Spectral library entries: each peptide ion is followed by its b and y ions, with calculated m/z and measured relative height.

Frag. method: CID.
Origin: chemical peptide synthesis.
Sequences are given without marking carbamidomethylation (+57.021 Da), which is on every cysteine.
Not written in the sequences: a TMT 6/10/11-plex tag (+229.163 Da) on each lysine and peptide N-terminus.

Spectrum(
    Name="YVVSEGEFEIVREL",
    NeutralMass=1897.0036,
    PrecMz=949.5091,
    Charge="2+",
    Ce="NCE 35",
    mass=np.array([393.234, 417.246, 492.302, 516.314, 591.370, 629.398, 654.328, 678.402, 703.862, 753.396, 758.441, 807.445, 819.440, 864.466, 883.962, 905.509, 993.509, 1034.552, 1091.573, 1140.578, 1220.616, 1269.620, 1307.648, 1382.704, 1406.716, 1481.773, 1505.785]),
    rel_int=np.array([64, 8, 74, 16, 63, 41, 1, 33, 3, 2, 7, 52, 72, 18, 45, 70, 67, 11, 86, 18, 19, 59, 100, 24, 77, 12, 59]),
    assignment=["b1", "y3", "b2", "y4", "b3", "y5", "y11 2+", "b4", "y12 2+", "y13 2+", "y6", "b5", "b12 2+", "b6", "b13 2+", "y7", "b7", "y8", "y9", "b8", "y10", "b9", "y11", "b10", "y12", "b11", "y13"]
)

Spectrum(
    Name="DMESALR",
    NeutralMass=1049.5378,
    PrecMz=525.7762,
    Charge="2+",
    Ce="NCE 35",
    mass=np.array([175.119, 288.203, 345.197, 359.240, 446.272, 476.238, 575.315, 605.280, 692.312, 706.355, 763.349, 876.433]),
    rel_int=np.array([36, 3, 48, 5, 84, 12, 8, 79, 22, 54, 100, 74]),
    assignment=["y1", "y2", "b1", "y3", "y4", "b2", "y5", "b3", "b4", "y6", "b5", "b6"]
)

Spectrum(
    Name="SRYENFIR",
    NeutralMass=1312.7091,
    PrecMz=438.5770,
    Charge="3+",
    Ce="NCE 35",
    mass=np.array([175.119, 237.155, 275.161, 288.203, 317.202, 318.687, 339.682, 383.208, 421.214, 440.230, 473.303, 499.264, 513.764, 549.314, 570.306, 678.357, 765.409, 841.420, 879.452, 1026.521]),
    rel_int=np.array([46, 19, 9, 19, 5, 4, 4, 53, 4, 3, 1, 3, 100, 53, 57, 9, 2, 7, 2, 8]),
    assignment=["y1", "b2 2+", "y4 2+", "y2", "b1", "b3 2+", "y5 2+", "b4 2+", "y6 2+", "b5 2+", "b2", "y7 2+", "b6 2+", "y4", "b7 2+", "y5", "b4", "y6", "b5", "b6"]
)

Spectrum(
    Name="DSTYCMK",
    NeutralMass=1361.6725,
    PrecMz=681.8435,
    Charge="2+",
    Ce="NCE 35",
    mass=np.array([345.197, 376.276, 432.229, 466.233, 507.316, 509.749, 533.277, 667.347, 696.340, 830.410, 856.371, 931.458, 987.411, 1018.490]),
    rel_int=np.array([77, 39, 24, 1, 35, 2, 25, 54, 21, 52, 34, 26, 27, 100]),
    assignment=["b1", "y1", "b2", "y5 2+", "y2", "y6 2+", "b3", "y3", "b4", "y4", "b5", "y5", "b6", "y6"]
)